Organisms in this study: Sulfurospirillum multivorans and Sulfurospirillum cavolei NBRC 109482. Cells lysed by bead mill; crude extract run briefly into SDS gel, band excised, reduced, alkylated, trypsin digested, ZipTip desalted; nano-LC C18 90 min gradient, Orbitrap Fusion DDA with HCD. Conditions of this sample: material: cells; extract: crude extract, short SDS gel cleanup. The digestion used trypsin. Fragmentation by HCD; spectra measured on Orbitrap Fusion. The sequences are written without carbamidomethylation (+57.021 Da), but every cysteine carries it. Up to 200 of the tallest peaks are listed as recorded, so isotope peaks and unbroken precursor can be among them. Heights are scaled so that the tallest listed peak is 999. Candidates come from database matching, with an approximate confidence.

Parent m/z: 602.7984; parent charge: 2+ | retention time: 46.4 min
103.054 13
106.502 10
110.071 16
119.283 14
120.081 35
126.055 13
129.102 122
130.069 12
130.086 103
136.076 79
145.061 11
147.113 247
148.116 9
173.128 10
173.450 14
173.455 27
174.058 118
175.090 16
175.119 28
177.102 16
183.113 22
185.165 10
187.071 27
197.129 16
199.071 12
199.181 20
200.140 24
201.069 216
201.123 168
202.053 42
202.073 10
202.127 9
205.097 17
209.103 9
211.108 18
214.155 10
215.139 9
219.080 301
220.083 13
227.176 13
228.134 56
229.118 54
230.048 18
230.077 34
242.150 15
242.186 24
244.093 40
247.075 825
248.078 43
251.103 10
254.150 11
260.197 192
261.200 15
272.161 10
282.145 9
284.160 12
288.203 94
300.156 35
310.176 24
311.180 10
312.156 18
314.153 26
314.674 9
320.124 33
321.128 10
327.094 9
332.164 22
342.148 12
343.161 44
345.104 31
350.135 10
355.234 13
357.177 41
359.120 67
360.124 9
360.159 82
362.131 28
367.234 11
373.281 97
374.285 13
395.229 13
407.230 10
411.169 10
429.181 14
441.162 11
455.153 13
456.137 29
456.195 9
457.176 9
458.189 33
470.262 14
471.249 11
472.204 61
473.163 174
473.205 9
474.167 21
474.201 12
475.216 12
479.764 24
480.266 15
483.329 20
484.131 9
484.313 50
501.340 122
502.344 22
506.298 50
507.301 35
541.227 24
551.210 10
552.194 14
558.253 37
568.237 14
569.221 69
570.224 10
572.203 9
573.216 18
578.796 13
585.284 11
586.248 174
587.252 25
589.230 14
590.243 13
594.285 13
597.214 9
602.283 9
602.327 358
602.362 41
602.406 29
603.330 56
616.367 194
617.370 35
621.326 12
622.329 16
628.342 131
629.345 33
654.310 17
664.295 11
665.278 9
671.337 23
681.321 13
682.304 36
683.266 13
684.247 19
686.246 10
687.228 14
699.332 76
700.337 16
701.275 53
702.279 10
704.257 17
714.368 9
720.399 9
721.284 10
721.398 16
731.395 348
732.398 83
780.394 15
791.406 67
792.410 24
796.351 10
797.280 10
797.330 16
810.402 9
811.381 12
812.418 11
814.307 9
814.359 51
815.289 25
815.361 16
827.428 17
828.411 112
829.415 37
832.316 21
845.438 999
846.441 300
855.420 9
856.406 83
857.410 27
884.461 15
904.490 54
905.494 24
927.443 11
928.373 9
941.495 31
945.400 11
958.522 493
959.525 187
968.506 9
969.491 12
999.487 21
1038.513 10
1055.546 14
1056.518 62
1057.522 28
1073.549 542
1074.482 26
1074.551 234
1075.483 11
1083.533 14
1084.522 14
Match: MDINDDQILK
Certainty: 99%
Alternatives: none found
Modifications: none
Calculated mass: 1203.5805 Da
Backbone bonds with an ion: 9 of 9
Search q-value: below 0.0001
Protein's organism: Sulfurospirillum multivorans
Stretches of unproven order: none
Ion assignments: 129.102 [y1-H2O+], 130.086 [y1-NH3+], 147.113 [y1+], 148.116 [y1+ iso1], 199.181 [internal IL-CO], 200.140 [internal IN-CO], 201.123 [internal DI-CO], 202.127 [internal DI-CO iso1], 214.155 [internal QI-CO], 219.080 [a2+], 220.083 [a2+ iso1], 227.176 [internal IL], 228.134 [internal IN], 229.118 [internal DI], 230.077 [internal ND], 242.150 [internal QI], 242.186 [y2-H2O+], 244.093 [internal DQ], 247.075 [b2+], 248.078 [b2+ iso1], 260.197 [y2+], 261.200 [y2+ iso1], 332.164 [a3+], 342.148 [b3-H2O+], 343.161 [internal DIN], 345.104 [internal NDD], 355.234 [internal QIL], 357.177 [internal DQI], 359.120 [internal DDQ], 360.124 [internal DDQ iso1], 360.159 [b3+], 373.281 [y3+], 374.285 [y3+ iso1], 456.195 [b4-H2O+], 457.176 [b4-NH3+], 458.189 [internal DIND], 470.262 [internal DQIL], 471.249 [y8-NH3++], 472.204 [internal DDQI], 473.163 [internal NDDQ], 473.205 [internal DDQI iso1], 474.167 [internal NDDQ iso1], 474.201 [b4+], 479.764 [y8++], 480.266 [y8++ iso1], 483.329 [y4-H2O+], 484.313 [y4-NH3+], 501.340 [y4+], 502.344 [y4+ iso1], 572.203 [b5-NH3+], 589.230 [b5+], 594.285 [prec-NH3++], 616.367 [y5+], 617.370 [y5+ iso1], 686.246 [b6-H2O+], 687.228 [b6-NH3+], 704.257 [b6+], 714.368 [y6-NH3+], 731.395 [y6+], 732.398 [y6+ iso1], 814.307 [b7-H2O+], 815.289 [b7-NH3+], 827.428 [y7-H2O+], 828.411 [y7-NH3+], 829.415 [y7-NH3+ iso1], 832.316 [b7+], 845.438 [y7+], 846.441 [y7+ iso1], 928.373 [b8-NH3+], 941.495 [y8-NH3+], 945.400 [b8+], 958.522 [y8+], 959.525 [y8+ iso1], 1055.546 [y9-H2O+], 1056.518 [y9-NH3+], 1057.522 [y9-NH3+ iso1], 1073.549 [y9+], 1074.551 [y9+ iso1]